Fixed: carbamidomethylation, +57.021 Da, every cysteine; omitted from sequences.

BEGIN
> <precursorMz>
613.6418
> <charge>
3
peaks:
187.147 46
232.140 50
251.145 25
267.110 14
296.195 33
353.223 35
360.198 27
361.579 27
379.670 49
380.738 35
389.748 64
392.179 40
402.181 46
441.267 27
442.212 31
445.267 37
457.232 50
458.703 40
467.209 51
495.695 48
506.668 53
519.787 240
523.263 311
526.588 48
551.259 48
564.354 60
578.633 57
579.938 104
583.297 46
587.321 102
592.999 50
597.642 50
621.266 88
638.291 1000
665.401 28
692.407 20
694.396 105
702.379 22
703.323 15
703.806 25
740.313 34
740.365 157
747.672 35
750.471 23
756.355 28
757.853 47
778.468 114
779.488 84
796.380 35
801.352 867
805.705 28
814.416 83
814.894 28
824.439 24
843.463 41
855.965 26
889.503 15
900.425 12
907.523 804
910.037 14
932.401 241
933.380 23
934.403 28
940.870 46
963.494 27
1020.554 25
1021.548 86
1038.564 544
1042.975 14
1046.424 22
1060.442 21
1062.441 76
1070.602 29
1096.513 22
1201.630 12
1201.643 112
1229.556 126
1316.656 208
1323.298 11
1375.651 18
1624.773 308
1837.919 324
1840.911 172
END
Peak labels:
y2	232.14
y3	360.20
y4	523.26
y5	638.29
y6	801.35
y7	932.40
y11^2+	756.36
y12	1624.77
b5	564.35
b6	778.47
b6^2+	389.75
b7	907.52
b8	1038.56
b8^2+	519.79
b9	1201.63
b10	1316.66
b11^2+	740.37
y5-NH3	621.27
y6-H2O^2+	392.18
b6-H2O^2+	380.74
b7-H2O	889.50
b7-H2O^2+	445.27
b8-H2O	1020.55
b8-NH3	1021.55
a2	187.15
Match: TILHVK(+86.04)EMYDYQGR
Confidence in the match: fairly confident
Modifications: hydroxyisobutyrylation on K6; Calculated monoisotopic mass: 1837.9033 Da; Mass error: +0.2 ppm; Matched intensity: 66%; Bond coverage: 10 of 13; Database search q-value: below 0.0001; Protein match: Pre-mRNA-processing factor 17 (Cdc40, Q9DC48); Organism: Mus musculus; Neutral mass: 1837.904 Da; Order taken from the database: T1-I2, H4-V5, G13-R14

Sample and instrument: Sample origin: Mus musculus. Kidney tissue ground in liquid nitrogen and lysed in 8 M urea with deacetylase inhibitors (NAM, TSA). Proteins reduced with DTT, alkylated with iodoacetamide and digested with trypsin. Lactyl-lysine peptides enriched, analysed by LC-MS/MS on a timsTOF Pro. Sample details: material: kidney. Enzyme: trypsin. The instrument in this experiment was timsTOF Pro. Fragments with a clear isotope pattern were recalculated as singly charged ions.